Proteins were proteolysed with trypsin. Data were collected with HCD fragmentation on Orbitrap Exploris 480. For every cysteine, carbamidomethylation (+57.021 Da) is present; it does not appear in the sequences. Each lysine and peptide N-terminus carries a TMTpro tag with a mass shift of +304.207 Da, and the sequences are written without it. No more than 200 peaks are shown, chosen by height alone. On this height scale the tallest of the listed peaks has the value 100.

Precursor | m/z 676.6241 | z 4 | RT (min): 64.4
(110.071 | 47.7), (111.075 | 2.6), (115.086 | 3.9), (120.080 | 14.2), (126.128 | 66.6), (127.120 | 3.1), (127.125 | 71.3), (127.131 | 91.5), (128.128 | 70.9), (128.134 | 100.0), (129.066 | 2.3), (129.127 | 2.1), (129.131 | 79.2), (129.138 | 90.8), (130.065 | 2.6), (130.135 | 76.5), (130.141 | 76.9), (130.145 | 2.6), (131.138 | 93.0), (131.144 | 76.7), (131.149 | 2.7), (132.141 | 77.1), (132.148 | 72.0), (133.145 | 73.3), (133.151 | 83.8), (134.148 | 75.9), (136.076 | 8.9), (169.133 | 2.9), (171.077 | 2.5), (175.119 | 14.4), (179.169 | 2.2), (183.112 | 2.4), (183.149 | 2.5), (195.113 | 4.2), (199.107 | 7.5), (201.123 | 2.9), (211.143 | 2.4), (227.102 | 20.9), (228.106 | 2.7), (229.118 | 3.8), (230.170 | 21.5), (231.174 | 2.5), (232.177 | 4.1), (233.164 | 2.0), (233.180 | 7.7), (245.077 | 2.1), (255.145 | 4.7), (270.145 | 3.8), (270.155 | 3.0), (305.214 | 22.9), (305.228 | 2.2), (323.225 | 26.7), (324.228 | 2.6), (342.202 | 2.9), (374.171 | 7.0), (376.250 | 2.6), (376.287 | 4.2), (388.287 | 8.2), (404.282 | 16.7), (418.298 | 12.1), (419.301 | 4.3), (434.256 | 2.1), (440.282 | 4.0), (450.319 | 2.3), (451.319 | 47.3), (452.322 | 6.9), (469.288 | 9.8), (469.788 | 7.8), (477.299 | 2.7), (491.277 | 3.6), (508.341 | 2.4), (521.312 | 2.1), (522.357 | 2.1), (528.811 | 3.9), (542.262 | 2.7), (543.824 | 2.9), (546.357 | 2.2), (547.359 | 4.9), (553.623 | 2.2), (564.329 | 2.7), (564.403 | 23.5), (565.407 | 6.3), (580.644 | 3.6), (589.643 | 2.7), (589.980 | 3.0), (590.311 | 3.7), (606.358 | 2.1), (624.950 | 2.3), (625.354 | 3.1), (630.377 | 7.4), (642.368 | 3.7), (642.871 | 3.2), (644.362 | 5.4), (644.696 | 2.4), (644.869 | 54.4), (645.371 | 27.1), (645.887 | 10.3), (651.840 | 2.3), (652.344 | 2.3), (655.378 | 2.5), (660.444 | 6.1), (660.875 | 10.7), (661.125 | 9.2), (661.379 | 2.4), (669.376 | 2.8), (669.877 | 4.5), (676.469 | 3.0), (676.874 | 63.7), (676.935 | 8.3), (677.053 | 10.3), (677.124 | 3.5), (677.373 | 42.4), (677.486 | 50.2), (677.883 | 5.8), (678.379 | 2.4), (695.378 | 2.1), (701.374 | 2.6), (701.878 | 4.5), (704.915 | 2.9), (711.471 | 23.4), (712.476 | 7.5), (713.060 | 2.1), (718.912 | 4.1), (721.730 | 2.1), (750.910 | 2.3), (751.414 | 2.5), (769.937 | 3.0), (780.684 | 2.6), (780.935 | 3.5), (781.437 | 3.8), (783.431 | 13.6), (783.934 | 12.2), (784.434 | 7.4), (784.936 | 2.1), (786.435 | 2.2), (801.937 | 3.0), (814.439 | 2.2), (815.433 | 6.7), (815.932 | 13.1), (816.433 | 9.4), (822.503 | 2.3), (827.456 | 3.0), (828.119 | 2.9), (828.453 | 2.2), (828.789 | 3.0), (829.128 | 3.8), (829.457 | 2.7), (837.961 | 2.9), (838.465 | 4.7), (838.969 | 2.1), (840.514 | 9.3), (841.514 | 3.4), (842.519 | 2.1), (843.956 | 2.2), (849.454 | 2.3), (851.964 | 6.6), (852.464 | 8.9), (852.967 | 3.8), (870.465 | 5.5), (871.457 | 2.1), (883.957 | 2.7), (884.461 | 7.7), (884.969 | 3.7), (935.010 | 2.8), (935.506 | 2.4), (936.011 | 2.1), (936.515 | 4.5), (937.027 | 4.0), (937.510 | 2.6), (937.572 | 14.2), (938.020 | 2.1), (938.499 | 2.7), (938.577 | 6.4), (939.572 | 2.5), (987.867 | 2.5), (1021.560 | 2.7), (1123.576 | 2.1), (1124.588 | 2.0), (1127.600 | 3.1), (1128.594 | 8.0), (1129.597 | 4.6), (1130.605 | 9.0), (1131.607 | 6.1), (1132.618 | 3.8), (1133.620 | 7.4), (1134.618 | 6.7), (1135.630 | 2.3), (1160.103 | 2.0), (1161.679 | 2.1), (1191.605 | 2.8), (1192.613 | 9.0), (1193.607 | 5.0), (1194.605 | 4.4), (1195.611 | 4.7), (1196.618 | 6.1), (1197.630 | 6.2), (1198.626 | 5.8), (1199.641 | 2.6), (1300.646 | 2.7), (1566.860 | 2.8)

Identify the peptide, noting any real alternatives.
VPEARPNSM[Oxidation]VVEHPEFLK (firm)

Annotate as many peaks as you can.
Imm-H (110.071); Imm-H 13C (111.075); Imm-F (120.080); reporter ion (126.128); reporter ion (127.120); reporter ion (127.125); reporter ion (127.131); reporter ion (128.128); reporter ion (128.134); reporter ion (129.127); reporter ion (129.131); reporter ion (129.138); reporter ion (130.135); reporter ion (130.141); reporter ion (130.145); reporter ion (131.138); reporter ion (131.144); reporter ion (131.149); reporter ion (132.141); reporter ion (132.148); reporter ion (133.145); reporter ion (133.151); reporter ion (134.148); whole tag (305.214); int PEF (374.171); a1+ (376.287); b1+ (404.282); y1+ (451.319); y1+ 13C (452.322); y5++ (469.288); y5++ 13C (469.788); y6-H2O++ (528.811); y2+ (564.403); y2+ 13C (565.407); b13+++ (589.643); b13+++ 13C (589.980); b13+++ 13C2 (590.311); b3+ (630.377); b9++ (651.840); b9++ 13C (652.344); b10++ (701.374); y3+ (711.471); y3+ 13C (712.476); b11++ (750.910); b11++ 13C (751.414); b12++ (815.433); y4-H2O+ (822.503); y4+ (840.514); y4+ 13C (841.514); y4+ 13C2 (842.519); b13++ (883.957); y5+ (937.572); y5+ 13C (938.577); y5+ 13C2 (939.572)